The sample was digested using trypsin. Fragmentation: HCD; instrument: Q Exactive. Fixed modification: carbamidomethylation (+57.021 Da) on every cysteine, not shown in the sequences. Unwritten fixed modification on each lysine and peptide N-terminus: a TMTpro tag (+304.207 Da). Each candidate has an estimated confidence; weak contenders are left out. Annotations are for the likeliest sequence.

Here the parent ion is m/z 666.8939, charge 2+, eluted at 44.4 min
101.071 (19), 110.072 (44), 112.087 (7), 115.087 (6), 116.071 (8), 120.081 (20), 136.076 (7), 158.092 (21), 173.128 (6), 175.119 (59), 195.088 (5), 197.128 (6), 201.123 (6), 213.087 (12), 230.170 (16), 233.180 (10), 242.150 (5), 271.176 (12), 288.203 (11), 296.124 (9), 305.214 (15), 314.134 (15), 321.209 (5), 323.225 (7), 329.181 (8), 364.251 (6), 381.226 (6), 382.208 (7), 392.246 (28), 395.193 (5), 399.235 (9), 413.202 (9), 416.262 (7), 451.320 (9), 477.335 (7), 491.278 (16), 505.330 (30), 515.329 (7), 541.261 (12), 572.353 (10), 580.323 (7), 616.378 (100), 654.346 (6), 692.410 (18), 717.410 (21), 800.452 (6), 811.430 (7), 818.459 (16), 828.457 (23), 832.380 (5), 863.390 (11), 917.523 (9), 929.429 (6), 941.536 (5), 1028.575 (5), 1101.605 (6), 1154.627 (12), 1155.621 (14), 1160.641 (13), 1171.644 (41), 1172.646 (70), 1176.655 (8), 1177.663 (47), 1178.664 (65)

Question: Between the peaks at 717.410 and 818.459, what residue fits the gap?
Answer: Gap 101.049: threonine (T), residue mass 101.048.

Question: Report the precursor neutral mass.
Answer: Using (m/z − 1.00728) × 2, the mass is 1331.773 Da.

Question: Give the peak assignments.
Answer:
y(5) 616.378
y(1) 175.119
b(2) 505.330
b(1) 392.246
y(7) 828.457
b(4) 717.410
y(1)-NH3 158.092
imm(Q) 101.071
b(5) 818.459
int. PDT 314.134
intact tag 305.214
y(2)-NH3 271.176
int. PDTVQ 541.261
y(2) 288.203
y(3)-NH3 399.235
b(6) 917.523
int. PDT-H2O 296.124
int. PDTV 413.202
int. TVQ 329.181
y(3) 416.262
y(4) 515.329
y(7)-NH3 811.430
a(2) 477.335
imm(R-NH3) 112.087
int. PDTVQI 654.346
b(5)-H2O 800.452
a(1) 364.251
y(8) 941.536

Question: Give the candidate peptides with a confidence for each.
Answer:
1. SLPDTVQIR (prob. 99%)

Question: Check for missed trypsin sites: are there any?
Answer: It has none.